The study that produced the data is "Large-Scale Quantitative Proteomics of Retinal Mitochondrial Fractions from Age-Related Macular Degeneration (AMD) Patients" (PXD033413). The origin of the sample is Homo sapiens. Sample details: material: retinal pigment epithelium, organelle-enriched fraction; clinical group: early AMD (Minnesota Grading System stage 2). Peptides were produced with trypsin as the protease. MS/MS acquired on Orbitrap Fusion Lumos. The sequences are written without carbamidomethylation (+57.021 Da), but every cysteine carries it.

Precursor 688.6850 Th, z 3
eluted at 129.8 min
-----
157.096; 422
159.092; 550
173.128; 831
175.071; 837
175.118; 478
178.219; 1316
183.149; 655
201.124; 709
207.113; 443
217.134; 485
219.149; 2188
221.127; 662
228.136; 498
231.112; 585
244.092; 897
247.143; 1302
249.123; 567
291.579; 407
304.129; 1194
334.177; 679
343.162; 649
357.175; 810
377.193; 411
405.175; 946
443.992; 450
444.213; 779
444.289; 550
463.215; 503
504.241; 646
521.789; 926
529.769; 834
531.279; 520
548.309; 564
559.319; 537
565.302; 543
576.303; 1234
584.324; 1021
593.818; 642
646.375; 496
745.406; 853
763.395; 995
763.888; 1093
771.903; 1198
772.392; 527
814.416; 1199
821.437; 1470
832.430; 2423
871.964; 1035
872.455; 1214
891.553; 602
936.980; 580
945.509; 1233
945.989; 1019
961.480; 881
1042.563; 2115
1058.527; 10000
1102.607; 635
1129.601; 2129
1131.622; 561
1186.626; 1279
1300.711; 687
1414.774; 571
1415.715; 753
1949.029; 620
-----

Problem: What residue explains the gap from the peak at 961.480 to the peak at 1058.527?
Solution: A residue mass of 97.053, that of proline (P), matches the observed gap of 97.047.

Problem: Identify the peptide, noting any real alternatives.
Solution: SSFTVQDLKPFTEYVFR
ID confidence: 0.99
Competing matches: none in contention

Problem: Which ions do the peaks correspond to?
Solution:
1058.53 y8+
219.15 internal VF-CO
821.44 y13++
247.14 internal VF
1186.63 y9+
945.51 y15++
814.42 y6+
771.90 y12++
304.13 b3-H2O+
871.96 y14++
584.32 y4+
763.40 y12-NH3++
405.18 b4-H2O+
244.09 internal QD
961.48 y7+
175.07 b2+
529.77 y8++
173.13 internal TV-CO
357.18 internal QDL
444.21 internal TVQD
201.12 internal TV
221.13 internal FT-CO
343.16 internal VQD
504.24 b5-H2O+
593.82 y9++
231.11 internal FT-H2O
936.98 y15-NH3++
249.12 internal FT
228.14 internal VQ
175.12 y1+